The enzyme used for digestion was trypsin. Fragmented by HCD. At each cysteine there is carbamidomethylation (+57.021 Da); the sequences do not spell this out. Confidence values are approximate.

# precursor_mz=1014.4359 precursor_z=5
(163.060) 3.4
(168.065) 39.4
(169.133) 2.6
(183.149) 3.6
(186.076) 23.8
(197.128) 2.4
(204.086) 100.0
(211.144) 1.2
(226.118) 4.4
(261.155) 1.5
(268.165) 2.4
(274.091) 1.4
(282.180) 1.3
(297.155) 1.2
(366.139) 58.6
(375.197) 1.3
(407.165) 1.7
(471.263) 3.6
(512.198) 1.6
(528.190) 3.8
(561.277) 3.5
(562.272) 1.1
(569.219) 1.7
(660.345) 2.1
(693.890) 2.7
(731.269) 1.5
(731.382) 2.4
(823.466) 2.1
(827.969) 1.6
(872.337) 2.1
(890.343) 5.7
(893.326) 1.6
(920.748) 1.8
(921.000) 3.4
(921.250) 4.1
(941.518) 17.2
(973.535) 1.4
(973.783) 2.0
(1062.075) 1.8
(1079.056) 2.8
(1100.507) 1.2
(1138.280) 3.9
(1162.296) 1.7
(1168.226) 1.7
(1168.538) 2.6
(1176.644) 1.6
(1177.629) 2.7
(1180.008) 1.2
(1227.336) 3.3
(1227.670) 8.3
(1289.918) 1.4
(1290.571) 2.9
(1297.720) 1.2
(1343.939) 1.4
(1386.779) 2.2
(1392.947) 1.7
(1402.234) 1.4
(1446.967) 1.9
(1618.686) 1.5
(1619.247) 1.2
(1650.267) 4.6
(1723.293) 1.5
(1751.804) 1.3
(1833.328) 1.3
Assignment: MHYDQSQPPYYN(+1971.72)VTAM(+15.99)NVPIAVWNGGK 0.90
Mods: an N-glycan of composition HexNAc5Hex5Fuc1 on N12 and oxidation on M16
Monoisotopic mass: 5067.1459 Da
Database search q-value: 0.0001
Stretches of unproven order: M1-Q7, P8-V18, P19-I20, G25-K27
Interpreted peaks:
(163.060) 3.4 (n/a)
(168.065) 39.4 (ox HexNAc-2H2O)
(169.133) 2.6 (int VP-CO)
(183.149) 3.6 (int PI-CO)
(186.076) 23.8 (ox HexNAc-H2O)
(197.128) 2.4 (int VP)
(204.086) 100.0 (ox HexNAc)
(211.144) 1.2 (int PI)
(226.118) 4.4 (int QP)
(261.155) 1.5 (y3)
(268.165) 2.4 (n/a)
(274.091) 1.4 (n/a)
(282.180) 1.3 (int PIA)
(297.155) 1.2 (n/a)
(366.139) 58.6 (ox HexHexNAc)
(375.197) 1.3 (y4)
(407.165) 1.7 (n/a)
(471.263) 3.6 (y9^2+)
(512.198) 1.6 (ox HexHexNAcFuc)
(528.190) 3.8 (ox Hex2HexNAc)
(561.277) 3.5 (y5)
(562.272) 1.1 (n/a)
(569.219) 1.7 (n/a)
(660.345) 2.1 (y6)
(693.890) 2.7 (n/a)
(731.269) 1.5 (n/a)
(731.382) 2.4 (y7)
(823.466) 2.1 (n/a)
(827.969) 1.6 (n/a)
(872.337) 2.1 (b7-H2O)
(890.343) 5.7 (b7)
(893.326) 1.6 (n/a)
(920.748) 1.8 (n/a)
(921.000) 3.4 (n/a)
(921.250) 4.1 (n/a)
(941.518) 17.2 (y9)
(973.535) 1.4 (n/a)
(973.783) 2.0 (n/a)
(1062.075) 1.8 (n/a)
(1079.056) 2.8 (n/a)
(1100.507) 1.2 (Y1^3+)
(1138.280) 3.9 (n/a)
(1162.296) 1.7 (n/a)
(1168.226) 1.7 (n/a)
(1168.538) 2.6 (n/a)
(1176.644) 1.6 (n/a)
(1177.629) 2.7 (n/a)
(1180.008) 1.2 (n/a)
(1227.336) 3.3 (n/a)
(1227.670) 8.3 (n/a)
(1289.918) 1.4 (n/a)
(1290.571) 2.9 (n/a)
(1297.720) 1.2 (n/a)
(1343.939) 1.4 (n/a)
(1386.779) 2.2 (n/a)
(1392.947) 1.7 (n/a)
(1402.234) 1.4 (n/a)
(1446.967) 1.9 (n/a)
(1618.686) 1.5 (n/a)
(1619.247) 1.2 (n/a)
(1650.267) 4.6 (Y1^2+)
(1723.293) 1.5 (Y1+Fuc^2+)
(1751.804) 1.3 (Y2^2+)
(1833.328) 1.3 (n/a)